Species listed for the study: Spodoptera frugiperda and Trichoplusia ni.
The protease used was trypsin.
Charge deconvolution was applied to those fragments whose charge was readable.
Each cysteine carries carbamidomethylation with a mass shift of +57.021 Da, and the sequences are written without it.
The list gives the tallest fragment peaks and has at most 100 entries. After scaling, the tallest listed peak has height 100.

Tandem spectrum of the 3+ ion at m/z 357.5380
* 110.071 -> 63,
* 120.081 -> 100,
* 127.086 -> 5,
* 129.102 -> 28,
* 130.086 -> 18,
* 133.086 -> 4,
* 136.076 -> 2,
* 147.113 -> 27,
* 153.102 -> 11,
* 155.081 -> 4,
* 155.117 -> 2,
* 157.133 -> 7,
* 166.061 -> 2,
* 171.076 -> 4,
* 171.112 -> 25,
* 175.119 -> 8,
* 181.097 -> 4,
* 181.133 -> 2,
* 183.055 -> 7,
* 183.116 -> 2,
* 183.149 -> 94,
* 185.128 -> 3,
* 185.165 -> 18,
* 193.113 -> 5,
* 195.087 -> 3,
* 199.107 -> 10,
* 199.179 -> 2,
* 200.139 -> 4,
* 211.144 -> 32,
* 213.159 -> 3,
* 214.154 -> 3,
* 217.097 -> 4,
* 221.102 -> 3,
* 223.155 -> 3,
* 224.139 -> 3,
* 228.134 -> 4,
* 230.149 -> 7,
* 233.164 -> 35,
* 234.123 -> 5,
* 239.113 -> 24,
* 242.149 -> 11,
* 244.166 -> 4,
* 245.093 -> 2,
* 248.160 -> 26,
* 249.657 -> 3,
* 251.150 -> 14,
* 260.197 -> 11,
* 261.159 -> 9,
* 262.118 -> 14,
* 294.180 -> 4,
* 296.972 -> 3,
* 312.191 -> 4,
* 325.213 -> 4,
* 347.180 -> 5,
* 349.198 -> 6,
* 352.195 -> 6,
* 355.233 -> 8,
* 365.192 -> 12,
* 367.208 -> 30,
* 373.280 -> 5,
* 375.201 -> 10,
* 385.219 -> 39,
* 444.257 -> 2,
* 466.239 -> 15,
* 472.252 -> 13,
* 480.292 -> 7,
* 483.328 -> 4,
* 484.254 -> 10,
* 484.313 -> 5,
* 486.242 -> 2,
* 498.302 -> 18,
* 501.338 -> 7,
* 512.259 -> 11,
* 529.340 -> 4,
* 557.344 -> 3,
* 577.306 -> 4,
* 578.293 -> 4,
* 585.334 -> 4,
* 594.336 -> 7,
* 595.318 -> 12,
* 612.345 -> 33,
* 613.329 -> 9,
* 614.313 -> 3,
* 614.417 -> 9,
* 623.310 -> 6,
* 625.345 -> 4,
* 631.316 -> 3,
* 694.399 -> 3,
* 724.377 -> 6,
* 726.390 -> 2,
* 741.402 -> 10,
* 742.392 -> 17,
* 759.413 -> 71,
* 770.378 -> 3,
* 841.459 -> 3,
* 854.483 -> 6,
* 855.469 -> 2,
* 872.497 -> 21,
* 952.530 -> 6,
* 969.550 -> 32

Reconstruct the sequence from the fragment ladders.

The precursor's neutral mass is 1069.592 Da, given m/z 357.5380 and charge 3+.

Here is the y series, read from the C-terminus and starting from water plus a proton (19.018):
y1 147.113: +128.095 = K
y2 248.160: +101.047 = T
y3 385.219: +137.059 = H
y4 498.302: +113.083 = L/I
y5 612.345: +114.043 = N
y6 759.413: +147.068 = F
y7 872.497: +113.084 = L/I
y8 969.550: +97.053 = P
Whole peptide (MH+) minus the last y ion: 101.05 = T

b series (read from the N-terminus; start 1.007, a proton):
b2 199.107: +198.100 = a gap (could be P + T, in either order)
b3 312.191: +113.084 = L/I

It matches TPLFNLHTK, which is 1069.592 Da by calculation. The masses do not tell L from I, so that choice is not read from the ladders.

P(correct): 99%
Identified fragments: 110.071 = Imm-H, 120.081 = Imm-F, 129.102 = y1-H2O, 130.086 = y1-NH3, 147.113 = y1, 171.112 = a2, 181.097 = b2-H2O, 183.149 = internal PL-CO, 193.113 = y3(2+), 199.107 = b2, 200.139 = internal NL-CO, 211.144 = internal PL, 221.102 = internal HT-H2O, 223.155 = internal LH-CO, 228.134 = internal NL, 230.149 = y2-H2O, 233.164 = internal LF-CO, 234.123 = internal FN-CO, 239.113 = internal HT, 248.160 = y2, 249.657 = y4(2+), 251.150 = internal LH, 261.159 = internal LF, 262.118 = internal FN, 294.180 = b3-H2O, 312.191 = b3, 352.195 = internal LHT, 365.192 = internal NLH, 367.208 = y3-H2O, 375.201 = internal LFN, 385.219 = y3, 466.239 = internal NLHT, 472.252 = internal PLFN, 480.292 = y4-H2O, 498.302 = y4, 512.259 = internal FNLH, 594.336 = y5-H2O, 595.318 = y5-NH3, 612.345 = y5, 741.402 = y6-H2O, 742.392 = y6-NH3, 759.413 = y6, 854.483 = y7-H2O, 855.469 = y7-NH3, 872.497 = y7, 952.530 = y8-NH3, 969.550 = y8